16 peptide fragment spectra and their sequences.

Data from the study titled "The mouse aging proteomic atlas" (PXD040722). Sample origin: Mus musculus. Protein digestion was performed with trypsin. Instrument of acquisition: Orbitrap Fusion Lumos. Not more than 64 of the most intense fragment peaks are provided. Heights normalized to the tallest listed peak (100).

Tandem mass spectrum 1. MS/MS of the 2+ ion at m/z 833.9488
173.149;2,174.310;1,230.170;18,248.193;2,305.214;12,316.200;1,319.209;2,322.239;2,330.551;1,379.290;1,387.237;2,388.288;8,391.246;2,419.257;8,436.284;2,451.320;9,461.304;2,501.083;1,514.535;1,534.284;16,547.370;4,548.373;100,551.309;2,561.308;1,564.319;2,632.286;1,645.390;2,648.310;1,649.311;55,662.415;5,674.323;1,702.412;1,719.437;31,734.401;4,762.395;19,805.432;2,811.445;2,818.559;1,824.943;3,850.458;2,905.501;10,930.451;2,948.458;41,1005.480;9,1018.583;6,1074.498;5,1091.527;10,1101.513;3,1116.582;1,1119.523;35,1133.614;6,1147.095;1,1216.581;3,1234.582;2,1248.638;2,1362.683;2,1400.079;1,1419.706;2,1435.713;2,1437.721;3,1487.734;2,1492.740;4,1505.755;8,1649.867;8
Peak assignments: 548.373 y(2), 649.311 b(3), 948.458 b(6), 1119.523 b(8), 719.437 y(4), 762.395 b(4), 534.284 b(2), 305.214 cleaved tag, 1091.527 a(8), 905.501 y(6), 1005.480 b(7), 451.320 y(1), 419.257 b(1), 1018.583 y(7), 1133.614 y(8), 662.415 y(3), 734.401 a(4), 824.943 precursor-18^2+, 1101.513 b(8)-18, 1216.581 b(9), 645.390 y(3)-17, 930.451 b(6)-18, 1248.638 y(9), 1116.582 y(8)-17, 702.412 y(4)-17, 632.286 b(3)-17
Suggested sequence: (tmtpro)-NDDIADGNPK(tmtpro)
How sure: 0.99
Error: +0.7 ppm
Cleavages seen: 8 of 9
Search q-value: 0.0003
Protein match: Plectin (Plec, Q9QXS1)

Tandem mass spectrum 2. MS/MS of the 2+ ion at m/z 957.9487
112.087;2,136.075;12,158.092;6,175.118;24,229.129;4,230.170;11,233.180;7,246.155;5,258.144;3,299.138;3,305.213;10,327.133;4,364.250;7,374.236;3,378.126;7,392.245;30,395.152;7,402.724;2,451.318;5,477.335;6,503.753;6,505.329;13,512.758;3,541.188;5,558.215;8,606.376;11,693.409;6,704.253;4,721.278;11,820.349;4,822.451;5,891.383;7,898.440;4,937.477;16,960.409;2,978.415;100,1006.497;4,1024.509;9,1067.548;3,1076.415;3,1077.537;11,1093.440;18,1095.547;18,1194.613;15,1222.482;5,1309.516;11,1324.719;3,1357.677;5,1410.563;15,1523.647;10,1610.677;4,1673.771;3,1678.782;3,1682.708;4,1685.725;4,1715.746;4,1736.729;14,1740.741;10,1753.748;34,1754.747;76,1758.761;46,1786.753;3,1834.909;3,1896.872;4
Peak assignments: 978.415 y(8), 392.245 b(1), 175.118 y(1), 1093.440 y(9), 1095.547 b(8), 937.477 b(6), 1194.613 b(9), 1410.563 y(12), 505.329 b(2), 136.075 imm Y, 1077.537 b(8)-18, 606.376 b(3), 1309.516 y(11), 721.278 y(5), 1523.647 y(13), 305.213 cleaved tag, 1024.509 b(7), 558.215 y(4), 378.126 y(3)-17, 891.383 y(7), 364.250 a(1), 395.152 y(3), 477.335 a(2), 693.409 b(4), 158.092 y(1)-17, 1222.482 y(10), 246.155 y(2), 822.451 b(5), 541.188 y(4)-17, 1357.677 b(10), 1006.497 b(7)-18, 820.349 y(6), 229.129 y(2)-17, 327.133 int. YY, 704.253 y(5)-17, 1076.415 y(9)-17, 299.138 int. YY-28, 1067.548 a(8), 258.144 int. SAV, 960.409 y(8)-18, 112.087 imm R-17
Suggested sequence: [+304.2071]-SLTSEDSAVYYC[+45.9877]AR
How sure: 0.90

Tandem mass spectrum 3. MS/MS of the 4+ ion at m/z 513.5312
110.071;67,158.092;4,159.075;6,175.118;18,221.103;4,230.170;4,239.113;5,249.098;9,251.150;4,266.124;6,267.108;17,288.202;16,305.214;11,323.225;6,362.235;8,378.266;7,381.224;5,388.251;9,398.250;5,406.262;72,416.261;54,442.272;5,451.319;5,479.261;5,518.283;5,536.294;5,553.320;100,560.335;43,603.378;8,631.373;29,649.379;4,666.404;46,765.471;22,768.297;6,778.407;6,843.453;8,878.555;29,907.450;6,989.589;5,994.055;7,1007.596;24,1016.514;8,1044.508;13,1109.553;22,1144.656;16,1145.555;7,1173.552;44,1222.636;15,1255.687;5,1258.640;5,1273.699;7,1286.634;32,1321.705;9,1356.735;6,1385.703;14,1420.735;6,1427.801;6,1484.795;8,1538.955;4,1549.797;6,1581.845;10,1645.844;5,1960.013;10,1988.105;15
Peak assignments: 553.320 y(4), 406.262 b(1), 110.071 imm H, 416.261 y(3), 666.404 y(5), 1173.552 b(8), 560.335 b(3), 1286.634 b(9), 878.555 y(7), 631.373 b(4), 1007.596 y(8), 765.471 y(6), 1109.553 b(8)-64, 175.118 y(1), 267.108 int. EH, 288.202 y(2), 1144.656 y(9), 1222.636 b(9)-64, 1385.703 b(10), 1044.508 b(7), 305.214 cleaved tag, 1581.845 y(14)-64, 249.098 int. EH-18, 1321.705 b(10)-64, 1484.795 y(13)-64, 1016.514 a(7), 603.378 a(4), 843.453 b(6)-64, 378.266 a(1), 1145.555 a(8), 1273.699 y(10), 266.124 int. HQ, 1356.735 y(11)-64, 1420.735 y(11), 907.450 b(6), 778.407 b(5), 479.261 int. HELV, 1645.844 y(14), 989.589 y(8)-18, 1258.640 a(9), 536.294 y(4)-17, 239.113 int. EH-28, 1255.687 y(10)-18, 398.250 y(3)-18, 251.150 int. LH, 649.379 y(5)-17, 158.092 y(1)-17
Suggested sequence: (tmtpro)-TPGAM(ox)EHELVLHQLR
How sure: 0.99
Error: +0.1 ppm
Cleavages seen: 13 of 14
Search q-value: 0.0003

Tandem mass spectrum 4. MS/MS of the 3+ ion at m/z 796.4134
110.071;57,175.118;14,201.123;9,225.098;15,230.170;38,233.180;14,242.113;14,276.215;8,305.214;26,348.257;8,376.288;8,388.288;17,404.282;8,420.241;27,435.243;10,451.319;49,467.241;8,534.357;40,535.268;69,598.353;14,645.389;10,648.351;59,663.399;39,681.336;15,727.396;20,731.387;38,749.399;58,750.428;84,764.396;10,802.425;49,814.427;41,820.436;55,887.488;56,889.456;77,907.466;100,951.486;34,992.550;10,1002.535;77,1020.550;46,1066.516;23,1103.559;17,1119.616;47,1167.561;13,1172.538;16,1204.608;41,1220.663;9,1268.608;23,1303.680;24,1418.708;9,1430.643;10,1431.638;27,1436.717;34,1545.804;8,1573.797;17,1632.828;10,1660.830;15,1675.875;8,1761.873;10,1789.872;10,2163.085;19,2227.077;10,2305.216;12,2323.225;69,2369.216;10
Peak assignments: 907.466 b(6), 750.428 y(4)-64, 889.456 b(6)-18, 1002.535 b(7)-18, 535.268 b(2), 648.351 b(3), 749.399 b(4), 110.071 imm H, 887.488 y(5)-64, 820.436 b(5), 451.319 y(1), 802.425 b(5)-18, 1119.616 b(8), 1020.550 b(7), 1204.608 y(8)-64, 814.427 y(4), 534.357 y(2)-64, 663.399 y(3)-64, 731.387 b(4)-18, 951.486 y(5), 420.241 b(1), 305.214 cleaved tag, 1303.680 y(9)-64, 1268.608 y(8), 1066.516 y(6), 727.396 y(3), 1103.559 y(7)-64, 1573.797 b(12), 1660.830 b(13), 225.098 int. HS, 598.353 y(2), 1167.561 y(7), 992.550 a(7), 1632.828 a(13), 1761.873 a(14), 1789.872 b(14), 1220.663 b(9), 201.123 int. SL, 1545.804 a(12), 1675.875 y(13)-64, 467.241 y(5)-18^2+
Suggested sequence: (tmtpro)-DDITASLVTTDHSEM(ox)K(tmtpro)
How sure: 0.99
Error: +0.0 ppm
Cleavages seen: 15 of 15
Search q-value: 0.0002
Protein match: Tyrosine-protein phosphatase non-receptor type 23 (Ptpn23, Q6PB44)

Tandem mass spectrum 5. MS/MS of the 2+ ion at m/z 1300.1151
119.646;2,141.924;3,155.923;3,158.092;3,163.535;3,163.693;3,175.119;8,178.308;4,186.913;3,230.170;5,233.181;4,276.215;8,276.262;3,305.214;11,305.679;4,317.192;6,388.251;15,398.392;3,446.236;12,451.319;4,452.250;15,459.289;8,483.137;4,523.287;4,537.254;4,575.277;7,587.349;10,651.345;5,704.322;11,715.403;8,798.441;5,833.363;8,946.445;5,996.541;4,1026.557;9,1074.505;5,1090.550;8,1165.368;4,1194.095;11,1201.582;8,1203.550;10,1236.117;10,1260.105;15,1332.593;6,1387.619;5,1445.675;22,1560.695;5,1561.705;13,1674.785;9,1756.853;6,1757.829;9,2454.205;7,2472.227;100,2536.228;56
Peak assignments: 1445.675 y(12), 452.250 b(1), 446.236 y(4), 704.322 y(6), 305.214 cleaved tag, 1203.550 y(10), 587.349 b(3)-64, 715.403 b(4)-64, 175.119 y(1), 459.289 b(2)-64, 1090.550 b(7)-64, 833.363 y(7), 575.277 y(5), 317.192 y(3), 1332.593 y(11), 1074.505 y(9), 651.345 b(3), 946.445 y(8), 1560.695 y(13), 523.287 b(2), 158.092 y(1)-17
Suggested sequence: (tmtpro)-M(ox)AQQM(ox)LDLEEQLEEEEAAR
How sure: 0.99
Error: +1.6 ppm
Cleavages seen: 15 of 18
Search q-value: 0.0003
Protein match: Myosin-11 (Myh11, O08638)

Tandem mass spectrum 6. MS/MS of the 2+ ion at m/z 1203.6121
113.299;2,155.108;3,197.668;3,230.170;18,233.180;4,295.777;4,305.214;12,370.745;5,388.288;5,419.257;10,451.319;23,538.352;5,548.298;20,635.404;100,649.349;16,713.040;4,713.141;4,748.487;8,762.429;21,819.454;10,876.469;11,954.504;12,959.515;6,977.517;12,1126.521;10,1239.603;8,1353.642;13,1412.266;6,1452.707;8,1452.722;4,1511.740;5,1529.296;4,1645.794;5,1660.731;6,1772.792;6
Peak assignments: 635.404 y(3), 451.319 y(1), 762.429 b(4), 548.298 b(2), 649.349 b(3), 1353.642 b(10), 977.517 b(7), 954.504 y(6), 305.214 cleaved tag, 876.469 b(6), 819.454 b(5), 1126.521 b(8), 419.257 b(1), 1239.603 b(9), 748.487 y(4), 959.515 b(7)-18, 538.352 y(2), 1452.722 b(11)
Suggested sequence: [+304.2071]-NETLGGTC[+45.9877]LNVGC[+45.9877]IPSK[+304.2071]
How sure: 0.90
Protein match: Dihydrolipoyl dehydrogenase, mitochondrial (Dld, O08749)

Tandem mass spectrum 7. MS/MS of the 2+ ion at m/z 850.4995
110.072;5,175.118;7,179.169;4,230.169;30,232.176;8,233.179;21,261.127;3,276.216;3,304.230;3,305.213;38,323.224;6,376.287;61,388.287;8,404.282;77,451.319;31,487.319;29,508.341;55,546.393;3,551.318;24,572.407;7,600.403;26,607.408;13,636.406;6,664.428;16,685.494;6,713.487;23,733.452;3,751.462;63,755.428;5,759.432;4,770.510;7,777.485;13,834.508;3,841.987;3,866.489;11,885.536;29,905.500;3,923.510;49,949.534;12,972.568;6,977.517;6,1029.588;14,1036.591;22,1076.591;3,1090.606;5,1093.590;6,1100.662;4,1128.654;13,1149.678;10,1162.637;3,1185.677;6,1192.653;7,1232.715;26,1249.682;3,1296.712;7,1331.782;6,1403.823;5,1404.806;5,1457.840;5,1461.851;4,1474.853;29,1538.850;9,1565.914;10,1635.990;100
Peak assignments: 404.282 b(1), 751.462 y(5), 376.287 a(1), 508.341 y(2), 923.510 y(7), 305.213 cleaved tag, 451.319 y(1), 885.536 b(6)-64, 487.319 b(2)-64, 1232.715 y(10)-64, 600.403 b(3)-64, 551.318 b(2), 713.487 b(4)-64, 1036.591 y(8), 664.428 y(4), 1029.588 b(8)-64, 1128.654 b(9)-64, 777.485 b(4), 607.408 y(3), 949.534 b(6), 866.489 y(6), 1149.678 y(9), 1296.712 y(10), 1192.653 b(9), 770.510 b(5)-64, 972.568 b(7)-64, 1185.677 b(10)-64, 636.406 a(3), 1093.590 b(8), 834.508 b(5), 1249.682 b(10), 261.127 int. M(ox)L, 841.987 precursor-17^2+, 733.452 y(5)-18, 905.500 y(7)-18
Suggested sequence: (tmtpro)-VM(ox)LLGDSGVGK(tmtpro)
How sure: 0.99
Error: +0.5 ppm
Cleavages seen: 10 of 10
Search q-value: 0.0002
Protein match: Ras-related protein Rab-37 (Rab37, Q9JKM7)

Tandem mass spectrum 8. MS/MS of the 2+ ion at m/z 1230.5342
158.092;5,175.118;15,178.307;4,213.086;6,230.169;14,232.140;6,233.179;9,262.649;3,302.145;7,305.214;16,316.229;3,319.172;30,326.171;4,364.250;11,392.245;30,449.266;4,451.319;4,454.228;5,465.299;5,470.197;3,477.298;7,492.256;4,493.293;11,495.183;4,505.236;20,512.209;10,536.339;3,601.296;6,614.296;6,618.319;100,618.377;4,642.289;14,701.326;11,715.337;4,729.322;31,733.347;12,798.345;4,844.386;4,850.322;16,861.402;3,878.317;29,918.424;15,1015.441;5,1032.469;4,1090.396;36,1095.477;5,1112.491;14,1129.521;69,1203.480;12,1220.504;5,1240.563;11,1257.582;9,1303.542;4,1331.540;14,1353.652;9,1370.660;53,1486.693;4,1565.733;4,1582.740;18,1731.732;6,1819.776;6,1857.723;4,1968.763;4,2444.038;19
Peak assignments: 618.319 y(6), 1129.521 y(11), 1370.660 y(13), 1090.396 b(7), 729.322 b(4), 319.172 y(3), 392.245 b(1), 878.317 b(5), 505.236 y(5), 1582.740 y(15), 305.214 cleaved tag, 850.322 a(5), 175.118 y(1), 918.424 y(9), 642.289 b(3), 1112.491 y(11)-17, 1331.540 b(9), 1203.480 b(8), 733.347 y(7), 493.293 b(2), 701.326 a(4), 1240.563 y(12)-17, 364.250 a(1), 512.209 int. PNGQD, 1257.582 y(12), 302.145 y(3)-17, 232.140 y(2), 1731.732 y(16), 614.296 a(3), 213.086 int. PD, 601.296 y(6)-17, 465.299 a(2), 158.092 y(1)-17, 1015.441 y(10)-17, 454.228 int. PDLQ, 326.171 int. PDL, 1303.542 a(9), 715.337 y(7)-18, 1032.469 y(10), 861.402 y(8)
Suggested sequence: [+304.2071]-STC[+45.9877]SC[+45.9877]PDLQPNGQDLGESGR
How sure: 0.90
Protein match: Nardilysin (Nrdc, Q8BHG1)

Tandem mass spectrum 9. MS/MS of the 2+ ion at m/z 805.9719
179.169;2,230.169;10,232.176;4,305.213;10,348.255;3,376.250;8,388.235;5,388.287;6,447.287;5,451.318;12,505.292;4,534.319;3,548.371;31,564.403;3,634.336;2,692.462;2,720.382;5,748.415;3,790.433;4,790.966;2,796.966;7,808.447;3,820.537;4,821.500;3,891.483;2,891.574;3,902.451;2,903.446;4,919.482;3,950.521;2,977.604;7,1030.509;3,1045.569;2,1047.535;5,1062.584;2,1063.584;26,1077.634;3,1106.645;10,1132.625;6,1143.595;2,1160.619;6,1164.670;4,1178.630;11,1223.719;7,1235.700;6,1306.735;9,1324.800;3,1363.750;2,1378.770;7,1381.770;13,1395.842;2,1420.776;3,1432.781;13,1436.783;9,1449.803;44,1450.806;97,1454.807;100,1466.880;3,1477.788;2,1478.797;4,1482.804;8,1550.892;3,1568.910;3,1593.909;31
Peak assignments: 451.318 y(1), 305.213 cleaved tag, 1106.645 y(6), 376.250 b(1), 977.604 y(5), 796.966 precursor-18^2+, 1132.625 a(7), 1160.619 b(7), 1047.535 b(6), 790.433 b(4), 505.292 b(2), 919.482 b(5), 564.403 y(2), 1030.509 b(6)-17, 348.255 a(1), 821.500 y(4), 634.336 b(3), 692.462 y(3), 902.451 b(5)-17, 1143.595 b(7)-17, 891.483 a(5)
Suggested sequence: (tmtpro)-AEEREQIK(tmtpro)
How sure: 0.99
Error: +0.5 ppm
Cleavages seen: 7 of 7
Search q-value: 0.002

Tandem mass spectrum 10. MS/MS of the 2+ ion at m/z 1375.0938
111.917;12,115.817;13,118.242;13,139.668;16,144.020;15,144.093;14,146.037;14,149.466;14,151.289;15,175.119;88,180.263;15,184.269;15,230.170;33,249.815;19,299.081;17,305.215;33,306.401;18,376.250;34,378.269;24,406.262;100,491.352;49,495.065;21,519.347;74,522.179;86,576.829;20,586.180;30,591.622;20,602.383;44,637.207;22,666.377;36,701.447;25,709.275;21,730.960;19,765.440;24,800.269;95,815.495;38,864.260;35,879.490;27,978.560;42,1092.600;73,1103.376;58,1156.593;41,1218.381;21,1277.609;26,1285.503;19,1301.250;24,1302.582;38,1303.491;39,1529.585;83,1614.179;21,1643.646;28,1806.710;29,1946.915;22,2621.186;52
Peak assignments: 406.262 b(1), 800.269 y(6)-64, 175.119 y(1), 522.179 y(4)-64, 1529.585 y(13)-64, 519.347 b(2), 1092.600 b(7)-64, 1103.376 y(9)-64, 491.352 a(2), 602.383 b(3)-64, 978.560 b(6)-64, 1156.593 b(7), 1303.491 y(11)-64, 815.495 b(5)-64, 666.377 b(3), 864.260 y(6), 305.215 cleaved tag, 586.180 y(4), 879.490 b(5), 701.447 b(4)-64, 765.440 b(4), 378.269 a(1), 637.207 y(5)-64
Suggested sequence: [+304.2071]-TIM[+15.9949]VNYNPETVSTDYDM[+15.9949]C[+45.9877]DR
How sure: 0.90
Protein match: Multifunctional protein CAD (Cad, B2RQC6)

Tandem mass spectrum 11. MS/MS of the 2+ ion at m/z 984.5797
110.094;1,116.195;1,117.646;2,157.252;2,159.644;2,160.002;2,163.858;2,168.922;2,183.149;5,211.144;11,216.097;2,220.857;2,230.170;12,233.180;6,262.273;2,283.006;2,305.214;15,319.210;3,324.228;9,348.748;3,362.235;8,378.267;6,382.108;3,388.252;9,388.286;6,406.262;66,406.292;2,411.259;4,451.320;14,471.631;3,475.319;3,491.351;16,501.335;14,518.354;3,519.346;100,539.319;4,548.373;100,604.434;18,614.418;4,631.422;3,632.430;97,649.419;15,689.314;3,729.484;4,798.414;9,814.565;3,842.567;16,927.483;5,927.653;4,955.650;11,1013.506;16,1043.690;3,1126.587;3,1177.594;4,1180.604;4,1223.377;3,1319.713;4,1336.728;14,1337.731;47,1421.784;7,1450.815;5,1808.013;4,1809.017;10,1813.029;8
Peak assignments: 519.346 b(2), 548.373 y(2), 632.430 b(3), 406.262 b(1), 604.434 a(3), 491.351 a(2), 842.567 b(5), 1013.506 y(6), 305.214 cleaved tag, 649.419 y(3), 1336.728 y(9), 451.320 y(1), 501.335 b(2)-18, 211.144 int. IP, 955.650 b(6), 798.414 y(4), 324.228 int. IIP, 378.267 a(1), 183.149 int. IP-28, 614.418 b(3)-18, 729.484 b(4), 539.319 int. PLISQ, 927.653 a(6), 411.259 int. PLIS, 1126.587 y(7), 216.097 int. SQ
Suggested sequence: [+304.2071]-TIIPLISQC[+45.9877]TPK[+304.2071]
How sure: 0.90
Protein match: Malate dehydrogenase, mitochondrial (Mdh2, P08249)

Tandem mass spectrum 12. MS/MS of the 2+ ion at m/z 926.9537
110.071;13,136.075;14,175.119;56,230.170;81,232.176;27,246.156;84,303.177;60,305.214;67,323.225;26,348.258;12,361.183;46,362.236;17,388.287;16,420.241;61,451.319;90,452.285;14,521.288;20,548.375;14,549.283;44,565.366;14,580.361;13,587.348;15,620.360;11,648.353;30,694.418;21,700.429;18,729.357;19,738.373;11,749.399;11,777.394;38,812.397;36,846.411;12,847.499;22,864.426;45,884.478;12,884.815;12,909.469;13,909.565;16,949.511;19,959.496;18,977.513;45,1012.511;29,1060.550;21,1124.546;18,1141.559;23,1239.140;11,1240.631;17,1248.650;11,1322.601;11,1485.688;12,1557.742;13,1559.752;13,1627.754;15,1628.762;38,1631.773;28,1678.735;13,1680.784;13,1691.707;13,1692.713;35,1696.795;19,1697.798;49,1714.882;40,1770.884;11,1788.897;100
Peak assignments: 451.319 y(1), 305.214 cleaved tag, 420.241 b(1), 864.426 b(5), 977.513 b(6), 549.283 b(2), 777.394 b(4), 812.397 y(4)-64, 648.353 b(3), 1012.511 y(6)-64, 1141.559 y(7)-64, 1060.550 b(7)-64, 521.288 a(2), 949.511 a(6), 729.357 y(3), 959.496 b(6)-18, 1124.546 b(7), 580.361 y(2), 846.411 b(5)-18, 620.360 a(3), 749.399 a(4)
Suggested sequence: [+304.2071]-DEVESLM[+15.9949]C[+45.9877]EK[+304.2071]
How sure: 0.90
Protein match: Serine/threonine-protein kinase N1 (Pkn1, P70268)

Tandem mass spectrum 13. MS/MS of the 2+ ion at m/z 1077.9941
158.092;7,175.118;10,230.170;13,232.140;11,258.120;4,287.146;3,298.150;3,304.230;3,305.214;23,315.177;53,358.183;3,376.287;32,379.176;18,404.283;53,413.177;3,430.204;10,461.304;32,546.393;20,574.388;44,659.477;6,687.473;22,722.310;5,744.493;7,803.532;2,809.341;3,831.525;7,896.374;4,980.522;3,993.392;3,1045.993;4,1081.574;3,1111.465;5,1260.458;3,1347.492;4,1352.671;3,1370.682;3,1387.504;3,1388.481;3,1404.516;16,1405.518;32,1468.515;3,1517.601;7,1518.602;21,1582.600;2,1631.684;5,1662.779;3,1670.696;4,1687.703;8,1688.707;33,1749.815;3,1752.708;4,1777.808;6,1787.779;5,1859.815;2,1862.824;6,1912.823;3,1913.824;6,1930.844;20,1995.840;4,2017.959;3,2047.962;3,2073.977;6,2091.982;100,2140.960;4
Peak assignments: 315.177 y(3)-64, 404.283 b(1), 574.388 b(3), 376.287 a(1), 461.304 b(2), 305.214 cleaved tag, 687.473 b(4), 546.393 a(3), 379.176 y(3), 1404.516 y(13)-64, 232.140 y(2), 430.204 y(4)-64, 175.118 y(1), 1687.703 y(16)-64, 1517.601 y(14)-64, 744.493 b(5), 158.092 y(1)-17, 831.525 b(6), 659.477 a(4), 722.310 y(6)-64, 1111.465 y(10)-64, 1045.993 precursor-64^2+, 1347.492 y(12)-64, 896.374 y(8)-64, 1468.515 y(13), 809.341 y(7)-64, 1260.458 y(11)-64, 980.522 b(7), 1081.574 b(8), 803.532 a(6)
Suggested sequence: [+304.2071]-VGLIGSC[+45.9877]TNSSYEDM[+15.9949]GR
How sure: 0.90
Protein match: Aconitate hydratase, mitochondrial (Aco2, Q99KI0)

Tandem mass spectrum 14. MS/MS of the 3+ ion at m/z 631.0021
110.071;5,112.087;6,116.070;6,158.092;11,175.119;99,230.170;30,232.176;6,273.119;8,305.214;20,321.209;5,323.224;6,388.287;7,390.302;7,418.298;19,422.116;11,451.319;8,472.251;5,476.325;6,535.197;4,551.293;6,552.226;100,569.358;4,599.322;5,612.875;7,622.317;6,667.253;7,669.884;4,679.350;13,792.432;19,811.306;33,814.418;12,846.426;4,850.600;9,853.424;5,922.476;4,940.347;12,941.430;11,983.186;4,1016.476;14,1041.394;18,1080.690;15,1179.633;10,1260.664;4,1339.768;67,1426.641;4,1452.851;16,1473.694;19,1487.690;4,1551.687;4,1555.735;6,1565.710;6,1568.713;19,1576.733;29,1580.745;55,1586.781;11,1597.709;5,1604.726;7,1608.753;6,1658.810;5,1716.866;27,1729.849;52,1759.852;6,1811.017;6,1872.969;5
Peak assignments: 552.226 y(4), 175.119 y(1), 1339.768 b(7), 811.306 y(7), 1716.866 b(10), 305.214 cleaved tag, 418.298 b(1), 1473.694 y(10), 1041.394 y(9), 1452.851 b(8), 1080.690 b(4), 940.347 y(8), 158.092 y(1)-17, 422.116 y(3)-17, 850.600 b(2), 273.119 y(2)-17, 390.302 a(1), 612.875 b(6)^2+, 667.253 y(5), 112.087 imm R-17, 476.325 b(3)^2+, 535.197 y(4)-17, 569.358 b(5)^2+
Suggested sequence: [+304.2071]-LK[+304.2071]TEGSDLC[+45.9877]DR
How sure: 0.90
Protein match: Dolichyl-diphosphooligosaccharide--protein glycosyltransferase subunit 1 (Rpn1, Q91YQ5)

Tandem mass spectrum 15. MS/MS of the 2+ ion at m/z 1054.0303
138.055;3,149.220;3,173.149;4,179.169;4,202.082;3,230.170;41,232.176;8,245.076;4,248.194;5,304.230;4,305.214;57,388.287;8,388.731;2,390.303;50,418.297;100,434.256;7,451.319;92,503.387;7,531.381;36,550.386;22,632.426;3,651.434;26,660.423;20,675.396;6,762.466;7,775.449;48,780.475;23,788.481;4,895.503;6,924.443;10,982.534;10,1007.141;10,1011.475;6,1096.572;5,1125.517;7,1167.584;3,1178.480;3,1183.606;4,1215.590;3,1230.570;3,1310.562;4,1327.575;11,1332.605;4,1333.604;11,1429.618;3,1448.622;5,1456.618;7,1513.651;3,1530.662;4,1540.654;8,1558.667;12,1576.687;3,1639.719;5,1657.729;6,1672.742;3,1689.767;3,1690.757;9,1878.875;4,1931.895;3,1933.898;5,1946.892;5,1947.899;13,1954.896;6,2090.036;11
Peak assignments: 418.297 b(1), 451.319 y(1), 305.214 cleaved tag, 390.303 a(1), 775.449 b(4), 531.381 b(2), 651.434 y(3), 780.475 y(4), 550.386 y(2), 660.423 b(3), 1558.667 y(11)-18, 1327.575 b(9), 982.534 y(6), 924.443 b(5), 1540.654 b(11)-17, 762.466 y(4)-18, 1456.618 b(10), 503.387 a(2), 1125.517 b(7), 1011.475 b(6), 895.503 y(5), 1639.719 b(12)-17, 1096.572 y(7), 1310.562 b(9)-17, 1183.606 y(8), 245.076 int. ED, 1332.605 y(9), 632.426 a(3), 1689.767 y(12), 1576.687 y(11), 1429.618 y(10)-18, 1672.742 y(12)-17, 202.082 int. SN
Suggested sequence: [+304.2071]-IIEDC[+45.9877]SNSDETVK[+304.2071]
How sure: 0.90
Protein match: Ubiquitin carboxyl-terminal hydrolase 9X (Usp9x, P70398)

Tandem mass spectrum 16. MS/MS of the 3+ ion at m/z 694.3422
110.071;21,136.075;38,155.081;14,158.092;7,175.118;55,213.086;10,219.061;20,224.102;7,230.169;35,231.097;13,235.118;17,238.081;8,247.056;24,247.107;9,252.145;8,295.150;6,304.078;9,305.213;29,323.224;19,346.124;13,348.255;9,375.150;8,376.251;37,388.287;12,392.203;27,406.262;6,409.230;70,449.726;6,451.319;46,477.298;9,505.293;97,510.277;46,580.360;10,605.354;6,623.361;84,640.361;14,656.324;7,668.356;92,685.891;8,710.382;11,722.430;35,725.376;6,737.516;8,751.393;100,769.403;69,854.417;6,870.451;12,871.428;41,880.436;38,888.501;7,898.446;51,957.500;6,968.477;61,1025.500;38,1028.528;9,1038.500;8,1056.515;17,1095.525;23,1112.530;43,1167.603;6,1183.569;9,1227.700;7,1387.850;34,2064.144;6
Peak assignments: 751.393 b(4)-18, 505.293 b(2), 668.356 b(3), 623.361 y(5), 409.230 y(3), 769.403 b(4), 968.477 y(8), 175.118 y(1), 898.446 b(5), 510.277 y(4), 1112.530 y(10), 871.428 y(7), 1025.500 y(9), 136.075 imm Y, 880.436 b(5)-18, 376.251 b(1), 722.430 y(6), 305.213 cleaved tag, 392.203 y(3)-17, 247.056 int. PC[+45.9877], 1095.525 b(8)-18, 110.071 imm H, 219.061 int. PC[+45.9877]-28, 1056.515 b(7), 235.118 int. PH, 155.081 int. GP, 640.361 a(3), 346.124 int. PC[+45.9877]V, 231.097 int. TE, 870.451 a(5), 213.086 int. TE-18, 304.078 int. GPC[+45.9877], 348.255 a(1), 477.298 a(2), 1183.569 y(11), 1038.500 b(7)-18, 158.092 y(1)-17, 295.150 y(2)-17, 605.354 y(5)-18
Suggested sequence: [+304.2071]-AEYTEASGPC[+45.9877]VLTPHR
How sure: 0.90
Protein match: 2-aminoethanethiol dioxygenase (Ado, Q6PDY2)